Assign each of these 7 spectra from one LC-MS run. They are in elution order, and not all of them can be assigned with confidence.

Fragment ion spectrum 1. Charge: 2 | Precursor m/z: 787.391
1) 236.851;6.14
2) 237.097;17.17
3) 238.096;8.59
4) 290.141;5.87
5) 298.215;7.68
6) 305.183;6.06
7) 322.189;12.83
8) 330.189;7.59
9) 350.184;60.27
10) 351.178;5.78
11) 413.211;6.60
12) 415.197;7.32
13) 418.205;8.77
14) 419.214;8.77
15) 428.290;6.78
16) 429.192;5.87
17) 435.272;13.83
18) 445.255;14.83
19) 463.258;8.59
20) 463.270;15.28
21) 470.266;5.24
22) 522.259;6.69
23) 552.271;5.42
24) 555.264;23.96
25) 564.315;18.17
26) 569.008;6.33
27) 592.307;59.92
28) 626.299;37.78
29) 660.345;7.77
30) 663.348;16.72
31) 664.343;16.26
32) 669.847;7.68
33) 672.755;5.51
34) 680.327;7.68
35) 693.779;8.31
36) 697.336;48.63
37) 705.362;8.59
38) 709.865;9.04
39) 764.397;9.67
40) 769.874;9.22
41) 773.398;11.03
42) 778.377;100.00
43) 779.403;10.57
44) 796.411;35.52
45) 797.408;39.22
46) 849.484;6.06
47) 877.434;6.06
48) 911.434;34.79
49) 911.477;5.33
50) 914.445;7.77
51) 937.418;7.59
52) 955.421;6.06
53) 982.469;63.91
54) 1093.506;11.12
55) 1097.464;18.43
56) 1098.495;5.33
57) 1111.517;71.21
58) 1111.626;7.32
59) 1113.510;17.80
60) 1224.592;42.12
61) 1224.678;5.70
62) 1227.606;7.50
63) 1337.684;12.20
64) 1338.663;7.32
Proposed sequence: [Formyl]-HALLEADVAAHQDR (0.80); else something else (0.20)
Ion assignments:
mz,ion
778.38,b7
1111.52,y10
982.47,y9
350.18,b3
592.31,b5
697.34,y6
1224.59,y11
626.30,y5
796.41,y7
911.43,y8
555.26,y4
564.32,a5
237.10,b2
663.35,b6
463.27,b4
445.26,b4-18
435.27,a4
322.19,a3
1337.68,y12
1093.51,y10-18
418.21,y3
660.35,y12-18(2+)
298.22,int. ALL
877.43,b8
290.14,y2

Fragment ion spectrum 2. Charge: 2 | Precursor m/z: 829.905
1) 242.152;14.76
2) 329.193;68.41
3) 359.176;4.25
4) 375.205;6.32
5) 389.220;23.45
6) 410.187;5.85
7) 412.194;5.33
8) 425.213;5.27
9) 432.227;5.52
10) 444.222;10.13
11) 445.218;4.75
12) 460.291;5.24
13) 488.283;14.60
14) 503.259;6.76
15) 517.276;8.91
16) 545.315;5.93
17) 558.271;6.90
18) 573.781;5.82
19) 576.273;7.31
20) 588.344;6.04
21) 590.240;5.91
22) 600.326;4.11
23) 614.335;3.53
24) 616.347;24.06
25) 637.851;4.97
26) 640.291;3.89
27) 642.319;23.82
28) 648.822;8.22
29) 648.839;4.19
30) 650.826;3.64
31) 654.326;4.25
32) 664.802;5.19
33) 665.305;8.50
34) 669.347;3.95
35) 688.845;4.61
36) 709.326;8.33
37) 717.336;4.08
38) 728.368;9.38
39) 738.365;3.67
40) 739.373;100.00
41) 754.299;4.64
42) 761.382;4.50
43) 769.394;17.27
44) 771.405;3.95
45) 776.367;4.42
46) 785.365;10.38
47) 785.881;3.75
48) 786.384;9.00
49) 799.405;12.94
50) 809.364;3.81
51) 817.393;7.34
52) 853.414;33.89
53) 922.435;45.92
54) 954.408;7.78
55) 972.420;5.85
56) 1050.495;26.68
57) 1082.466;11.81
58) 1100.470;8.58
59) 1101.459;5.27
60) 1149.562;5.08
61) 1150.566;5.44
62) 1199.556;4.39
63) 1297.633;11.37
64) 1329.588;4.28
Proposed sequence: no confident match

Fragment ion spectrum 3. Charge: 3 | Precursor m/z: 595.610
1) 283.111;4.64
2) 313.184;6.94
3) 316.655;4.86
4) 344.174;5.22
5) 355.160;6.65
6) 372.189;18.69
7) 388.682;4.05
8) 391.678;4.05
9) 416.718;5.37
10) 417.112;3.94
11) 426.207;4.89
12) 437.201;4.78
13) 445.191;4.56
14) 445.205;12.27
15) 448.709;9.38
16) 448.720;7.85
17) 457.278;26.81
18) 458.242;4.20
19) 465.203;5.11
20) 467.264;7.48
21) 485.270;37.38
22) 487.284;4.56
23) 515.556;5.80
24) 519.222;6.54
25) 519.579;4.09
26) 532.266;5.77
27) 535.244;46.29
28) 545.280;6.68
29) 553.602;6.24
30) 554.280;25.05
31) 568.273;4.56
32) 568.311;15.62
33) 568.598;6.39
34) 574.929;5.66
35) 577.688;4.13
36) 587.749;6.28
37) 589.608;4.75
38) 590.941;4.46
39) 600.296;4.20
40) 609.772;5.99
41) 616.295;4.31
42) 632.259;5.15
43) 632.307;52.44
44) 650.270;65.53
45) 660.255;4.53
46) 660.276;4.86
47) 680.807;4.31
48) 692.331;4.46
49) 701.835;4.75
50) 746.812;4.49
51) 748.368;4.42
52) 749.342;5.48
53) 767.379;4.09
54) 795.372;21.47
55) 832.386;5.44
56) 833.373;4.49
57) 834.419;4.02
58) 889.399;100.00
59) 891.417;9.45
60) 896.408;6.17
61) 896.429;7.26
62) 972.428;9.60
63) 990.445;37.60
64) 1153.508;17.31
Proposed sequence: KGADIM[Oxidation]YTGT[Dehydrated]VDC[Propionamide]WR (0.90)
Bonds covered: 9 of 14
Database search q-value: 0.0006
Ion assignments:
mz,ion
889.40,y7
650.27,y4
632.31,b6
535.24,y3
990.45,y8
485.27,b5
457.28,a5
795.37,b7
372.19,b4
1153.51,y9
568.31,b6-64
445.21,y7(2+)
972.43,y8-18
448.71,b8(2+)
467.26,b5-18
355.16,b4-17
896.41,b8
749.34,y5
832.39,y6
344.17,y2-17
632.26,y4-18
316.66,b6(2+)
589.61,prec-18(3+)
568.27,b11(2+)
767.38,a7

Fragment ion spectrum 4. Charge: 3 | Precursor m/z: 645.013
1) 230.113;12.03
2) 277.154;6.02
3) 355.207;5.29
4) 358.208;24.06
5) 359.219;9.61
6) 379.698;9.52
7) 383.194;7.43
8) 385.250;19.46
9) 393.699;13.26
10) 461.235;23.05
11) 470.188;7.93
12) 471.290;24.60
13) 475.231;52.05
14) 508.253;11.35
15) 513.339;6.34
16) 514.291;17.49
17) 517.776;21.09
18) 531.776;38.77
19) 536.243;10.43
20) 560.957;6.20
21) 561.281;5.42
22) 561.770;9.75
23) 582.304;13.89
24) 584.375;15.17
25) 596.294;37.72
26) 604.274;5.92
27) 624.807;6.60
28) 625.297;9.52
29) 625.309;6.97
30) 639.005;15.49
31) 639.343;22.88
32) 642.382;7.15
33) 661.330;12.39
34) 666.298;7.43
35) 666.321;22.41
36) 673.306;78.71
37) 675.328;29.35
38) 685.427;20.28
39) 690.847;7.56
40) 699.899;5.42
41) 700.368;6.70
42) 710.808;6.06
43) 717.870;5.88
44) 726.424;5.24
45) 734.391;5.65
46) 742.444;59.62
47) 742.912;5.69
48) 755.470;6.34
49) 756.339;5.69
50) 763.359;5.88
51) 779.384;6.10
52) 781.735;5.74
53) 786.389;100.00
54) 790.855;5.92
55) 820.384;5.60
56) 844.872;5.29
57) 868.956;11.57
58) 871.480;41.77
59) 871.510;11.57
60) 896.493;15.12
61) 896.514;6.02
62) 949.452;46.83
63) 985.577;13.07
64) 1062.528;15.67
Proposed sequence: no peptide assigned

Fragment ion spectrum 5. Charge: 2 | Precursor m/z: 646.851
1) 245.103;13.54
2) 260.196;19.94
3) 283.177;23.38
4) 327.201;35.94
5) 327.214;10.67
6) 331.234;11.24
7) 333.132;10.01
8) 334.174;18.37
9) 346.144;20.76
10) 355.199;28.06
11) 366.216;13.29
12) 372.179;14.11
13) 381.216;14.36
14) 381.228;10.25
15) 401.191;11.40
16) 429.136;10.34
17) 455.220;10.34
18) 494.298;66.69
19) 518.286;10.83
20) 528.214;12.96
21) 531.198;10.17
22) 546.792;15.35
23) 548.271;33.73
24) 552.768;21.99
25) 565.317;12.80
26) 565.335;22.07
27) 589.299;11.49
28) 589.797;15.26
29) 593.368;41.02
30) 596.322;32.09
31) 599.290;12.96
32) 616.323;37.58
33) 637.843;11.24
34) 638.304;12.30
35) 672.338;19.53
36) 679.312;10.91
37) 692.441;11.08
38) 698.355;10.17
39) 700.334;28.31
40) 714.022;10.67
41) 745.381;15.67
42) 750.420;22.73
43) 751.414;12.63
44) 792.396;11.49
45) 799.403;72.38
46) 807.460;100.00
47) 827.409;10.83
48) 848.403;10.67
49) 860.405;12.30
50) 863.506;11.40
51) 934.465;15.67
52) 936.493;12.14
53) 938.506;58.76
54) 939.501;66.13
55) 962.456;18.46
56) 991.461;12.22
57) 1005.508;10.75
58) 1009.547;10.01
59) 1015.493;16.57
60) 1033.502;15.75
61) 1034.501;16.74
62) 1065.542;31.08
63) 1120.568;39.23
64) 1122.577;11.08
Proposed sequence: TVT[Dehydrated]AMDVVYALK (0.80); else T[Dehydrated]VTAMDVVYALK (0.10)
Positional isomers that this scan does not fully resolve.
Protein's organism: Homo sapiens
Ion assignments, taking the likeliest candidate:
mz,ion
807.46,y7
799.40,b8
494.30,y4
938.51,y8
593.37,y5
327.20,a4
596.32,y11(2+)
700.33,b7
355.20,b4
346.14,int. MDV
260.20,y2
672.34,a7
962.46,b9
334.17,int. VYA
1034.50,b10+i
1015.49,b10-18
1033.50,b10
934.47,a9
546.79,y10(2+)
331.23,y3
637.84,prec-18(2+)
692.44,y6
1005.51,a10
1009.55,y9

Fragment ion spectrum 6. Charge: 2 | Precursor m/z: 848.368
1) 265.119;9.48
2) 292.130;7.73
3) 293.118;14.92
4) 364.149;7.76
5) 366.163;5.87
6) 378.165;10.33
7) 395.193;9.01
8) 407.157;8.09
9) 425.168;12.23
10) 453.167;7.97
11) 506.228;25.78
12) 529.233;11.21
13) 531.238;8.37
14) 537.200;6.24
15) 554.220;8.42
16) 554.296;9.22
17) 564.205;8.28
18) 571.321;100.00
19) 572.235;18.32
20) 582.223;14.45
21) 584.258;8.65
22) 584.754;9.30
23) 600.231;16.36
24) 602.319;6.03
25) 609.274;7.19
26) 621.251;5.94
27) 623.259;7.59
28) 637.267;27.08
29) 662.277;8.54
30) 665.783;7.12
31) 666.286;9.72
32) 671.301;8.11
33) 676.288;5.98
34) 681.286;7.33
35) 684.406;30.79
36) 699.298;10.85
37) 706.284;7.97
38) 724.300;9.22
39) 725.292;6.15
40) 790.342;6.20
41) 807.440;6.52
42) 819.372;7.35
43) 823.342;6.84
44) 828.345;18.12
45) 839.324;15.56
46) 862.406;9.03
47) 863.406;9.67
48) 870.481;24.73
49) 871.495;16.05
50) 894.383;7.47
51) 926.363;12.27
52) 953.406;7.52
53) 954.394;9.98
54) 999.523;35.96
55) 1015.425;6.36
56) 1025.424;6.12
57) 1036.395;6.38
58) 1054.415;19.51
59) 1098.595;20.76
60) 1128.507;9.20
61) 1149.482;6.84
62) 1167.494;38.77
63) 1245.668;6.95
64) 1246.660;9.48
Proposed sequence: DVYQMSDSQLYEAF (0.99)
Bonds covered: 9 of 13
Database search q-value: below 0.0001
Protein's organism: Homo sapiens
Ion assignments:
mz,ion
1167.49,b10
637.27,b5
506.23,b4
1054.42,b9
839.32,b7
926.36,b8
529.23,y4
378.17,b3
724.30,b6
706.28,b6-18
364.15,int. YEA
609.27,a5
1149.48,b10-18
1036.40,b9-18
366.16,y3

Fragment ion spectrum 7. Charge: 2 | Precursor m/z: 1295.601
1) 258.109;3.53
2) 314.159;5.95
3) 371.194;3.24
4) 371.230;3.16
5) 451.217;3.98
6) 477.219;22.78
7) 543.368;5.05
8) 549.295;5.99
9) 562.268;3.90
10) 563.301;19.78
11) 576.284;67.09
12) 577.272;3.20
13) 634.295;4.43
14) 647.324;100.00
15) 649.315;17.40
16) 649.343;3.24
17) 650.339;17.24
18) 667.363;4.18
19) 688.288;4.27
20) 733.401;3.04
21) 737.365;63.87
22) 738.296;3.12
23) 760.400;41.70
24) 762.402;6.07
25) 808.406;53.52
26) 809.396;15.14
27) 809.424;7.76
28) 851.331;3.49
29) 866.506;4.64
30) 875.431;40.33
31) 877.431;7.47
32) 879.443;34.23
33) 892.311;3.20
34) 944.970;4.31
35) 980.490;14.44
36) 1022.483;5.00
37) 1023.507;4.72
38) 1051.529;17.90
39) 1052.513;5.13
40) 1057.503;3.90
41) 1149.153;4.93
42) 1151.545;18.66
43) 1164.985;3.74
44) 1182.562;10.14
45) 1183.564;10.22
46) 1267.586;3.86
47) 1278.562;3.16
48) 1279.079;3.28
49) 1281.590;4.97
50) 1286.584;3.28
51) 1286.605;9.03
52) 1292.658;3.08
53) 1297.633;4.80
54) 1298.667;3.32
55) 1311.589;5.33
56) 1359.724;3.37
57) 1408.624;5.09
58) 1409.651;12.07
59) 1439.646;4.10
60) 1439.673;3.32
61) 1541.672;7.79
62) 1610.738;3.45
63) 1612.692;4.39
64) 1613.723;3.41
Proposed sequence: [Delta:H(2)C(2)]-LC[Propionamide]YVALDFEQEMATAASSSSLEK (0.90)
Bonds covered: 17 of 22
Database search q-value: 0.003
Ion assignments:
mz,ion
647.32,b5
576.28,b4
737.37,y7
808.41,y8
760.40,b6
875.43,b7
879.44,y9
477.22,b3
563.30,y5
1151.55,b9
1051.53,y11
650.34,y6
980.49,y10
1183.56,y12+i
1182.56,y12
1286.61,prec-18(2+)
314.16,b2
1311.59,y13
1408.62,b11
1022.48,b8
1057.50,y20(2+)
258.11,int. EQ
1610.74,b13
1439.67,y14
371.23,y3-18

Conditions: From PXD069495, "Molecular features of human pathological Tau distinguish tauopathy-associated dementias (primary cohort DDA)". Sample species: Homo sapiens. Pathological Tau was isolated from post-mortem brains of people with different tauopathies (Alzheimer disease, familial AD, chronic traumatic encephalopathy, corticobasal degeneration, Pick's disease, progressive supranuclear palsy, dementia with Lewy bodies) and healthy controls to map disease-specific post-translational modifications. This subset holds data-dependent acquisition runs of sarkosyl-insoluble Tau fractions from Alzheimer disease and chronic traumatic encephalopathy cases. Experimental condition: material: cerebral cortex; clinical group: chronic traumatic encephalopathy; extract: sarkosyl-insoluble fraction. Protein cleavage by trypsin. The instrument in this experiment was timsTOF Pro.